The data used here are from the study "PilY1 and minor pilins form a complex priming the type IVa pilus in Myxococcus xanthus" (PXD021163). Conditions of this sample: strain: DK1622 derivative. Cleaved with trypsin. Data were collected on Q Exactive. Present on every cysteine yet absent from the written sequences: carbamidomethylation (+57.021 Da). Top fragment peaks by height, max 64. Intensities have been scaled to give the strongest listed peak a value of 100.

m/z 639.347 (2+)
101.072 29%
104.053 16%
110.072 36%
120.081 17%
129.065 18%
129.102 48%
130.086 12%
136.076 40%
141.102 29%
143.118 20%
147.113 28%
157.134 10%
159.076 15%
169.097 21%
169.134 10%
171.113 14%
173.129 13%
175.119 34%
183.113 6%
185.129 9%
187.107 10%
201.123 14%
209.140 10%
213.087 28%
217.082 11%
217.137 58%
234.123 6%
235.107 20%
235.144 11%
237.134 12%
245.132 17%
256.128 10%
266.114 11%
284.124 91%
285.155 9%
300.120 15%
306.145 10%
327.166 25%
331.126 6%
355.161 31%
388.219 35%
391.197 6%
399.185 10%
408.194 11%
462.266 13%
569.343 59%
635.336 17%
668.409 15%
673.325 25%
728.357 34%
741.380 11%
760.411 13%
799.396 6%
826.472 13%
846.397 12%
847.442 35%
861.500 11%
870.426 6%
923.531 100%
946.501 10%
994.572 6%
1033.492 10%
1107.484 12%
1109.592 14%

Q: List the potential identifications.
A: APDAPSAVPLSPR
Reliability: almost certain, 99%

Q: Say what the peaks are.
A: {"a2": 141.102, "b2": 169.097, "y1": 175.119, "a3": 256.128, "b3-H2O": 266.114, "b3": 284.124, "a4": 327.166, "b4": 355.161, "y9++": 462.266, "y5": 569.343, "y6": 668.409, "y8": 826.472, "y9": 923.531, "y10": 994.572, "y11": 1109.592}

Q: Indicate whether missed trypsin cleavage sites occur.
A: It has none.

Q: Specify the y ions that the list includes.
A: y1, y5, y6, y8, y9, y10 and y11.

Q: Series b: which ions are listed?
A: b2, b3 and b4.

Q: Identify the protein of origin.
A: XdhC/CoxI family protein (MXAN_6109, Q1CZC9), residues 247 to 259.